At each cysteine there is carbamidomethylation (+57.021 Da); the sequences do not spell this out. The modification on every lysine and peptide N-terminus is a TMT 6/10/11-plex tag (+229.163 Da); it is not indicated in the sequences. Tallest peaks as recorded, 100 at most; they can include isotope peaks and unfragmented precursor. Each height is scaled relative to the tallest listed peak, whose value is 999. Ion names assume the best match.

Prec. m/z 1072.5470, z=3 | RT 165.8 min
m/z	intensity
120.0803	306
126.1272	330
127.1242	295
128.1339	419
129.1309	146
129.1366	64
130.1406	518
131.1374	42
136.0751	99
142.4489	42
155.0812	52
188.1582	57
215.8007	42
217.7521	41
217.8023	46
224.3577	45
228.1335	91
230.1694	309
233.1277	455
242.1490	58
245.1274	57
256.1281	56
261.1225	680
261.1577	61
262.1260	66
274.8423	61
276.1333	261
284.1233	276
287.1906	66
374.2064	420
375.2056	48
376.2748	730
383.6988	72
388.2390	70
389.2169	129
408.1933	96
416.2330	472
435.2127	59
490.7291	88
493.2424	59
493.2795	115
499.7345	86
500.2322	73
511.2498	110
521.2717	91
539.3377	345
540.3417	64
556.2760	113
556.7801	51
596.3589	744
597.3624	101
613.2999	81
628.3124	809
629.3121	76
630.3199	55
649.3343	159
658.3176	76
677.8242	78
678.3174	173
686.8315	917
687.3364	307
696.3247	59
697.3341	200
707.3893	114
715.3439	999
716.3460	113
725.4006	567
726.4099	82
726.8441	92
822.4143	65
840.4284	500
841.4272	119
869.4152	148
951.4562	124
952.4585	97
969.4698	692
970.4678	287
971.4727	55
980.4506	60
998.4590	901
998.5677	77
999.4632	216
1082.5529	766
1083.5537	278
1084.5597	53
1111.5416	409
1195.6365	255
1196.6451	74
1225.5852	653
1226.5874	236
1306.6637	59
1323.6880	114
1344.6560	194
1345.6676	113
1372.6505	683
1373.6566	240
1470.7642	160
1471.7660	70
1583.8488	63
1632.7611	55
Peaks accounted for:
- 120.0803: immonium F
- 126.1272: reporter ion
- 127.1242: reporter ion
- 128.1339: reporter ion
- 129.1309: reporter ion
- 129.1366: reporter ion
- 130.1406: reporter ion
- 131.1374: reporter ion
- 136.0751: immonium Y
- 155.0812: internal PG
- 228.1335: internal LN
- 230.1694: intact tag
- 233.1277: internal PY-CO
- 242.1490: internal QL
- 245.1274: internal FP
- 261.1225: internal PY
- 261.1577: internal LF
- 262.1260: internal PY M+1
- 276.1333: internal FQ
- 284.1233: internal PGE
- 287.1906: b1
- 374.2064: internal PYL
- 376.2748: y1
- 388.2390: a2
- 389.2169: internal LFQ
- 408.1933: internal FPY
- 416.2330: b2
- 511.2498: internal PGELN
- 521.2717: internal FPYL
- 539.3377: y2
- 540.3417: y2 M+1
- 596.3589: y3
- 597.3624: y3 M+1
- 628.3124: b4
- 629.3121: b4 M+1
- 630.3199: b4 M+2
- 649.3343: internal PYLFQ
- 658.3176: internal PGELNF
- 697.3341: b5-H2O
- 707.3893: y4-H2O
- 715.3439: b5
- 716.3460: b5 M+1
- 725.4006: y4
- 726.4099: y4 M+1
- 822.4143: y5-H2O
- 840.4284: y5
- 841.4272: a7
- 869.4152: b7
- 951.4562: y6-H2O
- 952.4585: y6-H2O M+1
- 969.4698: y6
- 970.4678: a8
- 971.4727: a8 M+1
- 980.4506: b8-H2O
- 998.4590: b8
- 999.4632: b8 M+1
- 1082.5529: y7
- 1083.5537: a9
- 1084.5597: a9 M+1
- 1111.5416: b9
- 1195.6365: y8
- 1196.6451: y8 M+1
- 1225.5852: b10
- 1226.5874: b10 M+1
- 1306.6637: y9-NH3
- 1323.6880: y9
- 1344.6560: a11
- 1345.6676: a11 M+1
- 1372.6505: b11
- 1373.6566: b11 M+1
- 1470.7642: y10
- 1471.7660: y10 M+1
- 1583.8488: y11
- 1632.7611: b13
Putative peptide: GEPDSPGELNFPYLFQLLEDEGYK
Conf.: 99%
Lower-ranked matches: n/a
Molecular formula: C143[13C]8H221N29[15N]2O46; Error: +2.4 ppm; Matched intensity: 87%; Backbone bonds with an ion: 20 of 23; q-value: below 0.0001; Organism: Felis catus; Observed mass: 3214.619 Da; Residues whose order the peaks leave open: P3-D4, P6-G7, P12-Y13

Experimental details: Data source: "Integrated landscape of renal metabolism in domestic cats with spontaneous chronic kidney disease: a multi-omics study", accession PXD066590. Organism: Felis catus. Cleaved with trypsin. The experiment used Orbitrap Fusion Lumos as its mass spectrometer.